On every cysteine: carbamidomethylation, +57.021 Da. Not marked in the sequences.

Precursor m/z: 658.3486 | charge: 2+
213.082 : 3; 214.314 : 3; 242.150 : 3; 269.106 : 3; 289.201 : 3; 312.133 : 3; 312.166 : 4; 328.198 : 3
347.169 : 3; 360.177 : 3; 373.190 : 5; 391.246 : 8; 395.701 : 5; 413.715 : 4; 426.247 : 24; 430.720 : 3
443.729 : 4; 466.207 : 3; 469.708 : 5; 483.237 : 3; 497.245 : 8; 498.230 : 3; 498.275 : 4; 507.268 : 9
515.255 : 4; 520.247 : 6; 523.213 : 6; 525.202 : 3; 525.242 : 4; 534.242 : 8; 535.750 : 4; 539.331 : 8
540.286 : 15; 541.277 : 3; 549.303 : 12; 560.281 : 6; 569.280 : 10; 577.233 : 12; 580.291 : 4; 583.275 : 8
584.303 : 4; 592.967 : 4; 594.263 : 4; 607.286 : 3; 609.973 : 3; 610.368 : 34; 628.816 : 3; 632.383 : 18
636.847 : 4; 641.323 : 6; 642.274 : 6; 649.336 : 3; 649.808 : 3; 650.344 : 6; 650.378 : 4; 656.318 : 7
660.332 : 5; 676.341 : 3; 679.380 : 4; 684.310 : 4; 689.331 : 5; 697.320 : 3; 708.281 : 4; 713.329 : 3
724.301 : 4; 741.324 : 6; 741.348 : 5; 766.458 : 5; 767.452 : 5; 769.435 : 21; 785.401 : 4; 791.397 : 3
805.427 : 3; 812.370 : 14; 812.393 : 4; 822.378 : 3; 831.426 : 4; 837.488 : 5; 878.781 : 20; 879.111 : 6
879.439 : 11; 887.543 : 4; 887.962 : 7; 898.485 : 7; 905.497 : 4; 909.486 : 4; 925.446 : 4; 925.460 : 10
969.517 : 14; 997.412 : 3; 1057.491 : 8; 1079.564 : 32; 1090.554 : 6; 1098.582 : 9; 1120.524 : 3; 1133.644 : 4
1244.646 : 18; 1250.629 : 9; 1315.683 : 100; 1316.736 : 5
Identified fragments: int(GAI) = 242.150; b3 = 347.169; int(GAIM) = 373.190; int(QAEH) = 466.207; b10-NH3++ = 520.247; y10-H2O++ = 540.286; y10++ = 549.303; y6 = 632.383; prec-H2O++ = 649.336; a6 = 656.318; b6 = 684.310; b7-NH3 = 724.301; b7 = 741.324; y7 = 769.435; b8 = 812.370; y8 = 898.485; b9 = 925.446; y9 = 969.517; y10-H2O = 1079.564; y11 = 1244.646; prec = 1315.683
Plausible peptides:
- AFQAEHGAIMLK - almost certain
Modifications: none
Chemical formula: C59H94N16O16S
Monoisotopic mass: 1314.6754 Da
Share of listed intensity explained: 40%
Protein's organism: Caulobacter vibrioides
Residues the ladder does not order: M10-K12
Probably mixed in: TVPDDGKEPAGAAGVALPPGR/3 at m/z 659.01, with y4 = 426.247; y5 = 539.331; y6 = 610.368; y8 = 766.458; y9 = 837.488; y13 = 1133.644

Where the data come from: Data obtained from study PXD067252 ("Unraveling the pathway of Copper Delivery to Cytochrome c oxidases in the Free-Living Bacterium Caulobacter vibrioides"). The biological source of the sample is Caulobacter vibrioides NA1000. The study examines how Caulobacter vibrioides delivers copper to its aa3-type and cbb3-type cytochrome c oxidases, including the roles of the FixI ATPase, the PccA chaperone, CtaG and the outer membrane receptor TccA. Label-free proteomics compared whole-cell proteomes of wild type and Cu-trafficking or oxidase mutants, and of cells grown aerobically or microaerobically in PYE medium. The sample was digested using trypsin. Note that the instrument was timsTOF Pro.